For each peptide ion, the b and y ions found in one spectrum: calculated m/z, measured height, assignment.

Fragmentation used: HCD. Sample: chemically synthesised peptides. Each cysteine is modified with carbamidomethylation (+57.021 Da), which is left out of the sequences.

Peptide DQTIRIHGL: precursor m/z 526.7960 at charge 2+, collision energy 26
132.102 19 y1
189.123 12 y2
244.093 50 b2
326.182 35 y3
345.140 17 b3
405.253 12 y7²⁺
432.738 100 b7²⁺
461.249 83 b8²⁺
469.283 48 y8²⁺
595.367 29 y5
614.326 19 b5
708.452 31 y6
727.410 56 b6
809.499 100 y7
864.469 29 b7

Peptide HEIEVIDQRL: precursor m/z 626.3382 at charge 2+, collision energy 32
132.102 4 y1
267.109 88 b2
380.193 20 b3
416.262 100 y3
509.235 16 b4
531.289 10 y4
560.791 4 b9²⁺
608.304 20 b5
644.373 16 y5
743.441 25 y6
836.415 18 b7
872.484 50 y7
985.568 91 y8
1114.610 44 y9

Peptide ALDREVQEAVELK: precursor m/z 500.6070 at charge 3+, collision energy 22
147.113 3 y1
185.128 13 b2
260.197 10 y2
342.687 8 b6²⁺
389.239 5 y3
406.717 18 b7²⁺
408.727 7 y7²⁺
471.238 12 b8²⁺
488.308 14 y4
506.757 6 b9²⁺
556.291 1 b10²⁺
559.345 23 y5
585.299 7 b5
600.833 4 y10²⁺
620.812 1 b11²⁺
658.346 100 y11²⁺
684.367 22 b6
688.388 46 y6
714.888 13 y12²⁺
812.426 8 b7
816.446 14 y7
941.469 3 b8
1012.506 1 b9

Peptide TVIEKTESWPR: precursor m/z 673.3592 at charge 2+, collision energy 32
175.119 5 y1
201.123 76 b2
272.172 19 y2
314.207 20 b3
443.250 8 b4
452.238 27 y7²⁺
458.251 8 y3
516.759 15 y8²⁺
545.283 25 y4
571.345 2 b5
573.301 50 y9²⁺
622.835 11 y10²⁺
672.393 5 b6
674.326 27 y5
775.373 100 y6
801.435 1 b7
903.468 77 y7
1032.511 96 y8
1074.547 2 b9
1145.595 81 y9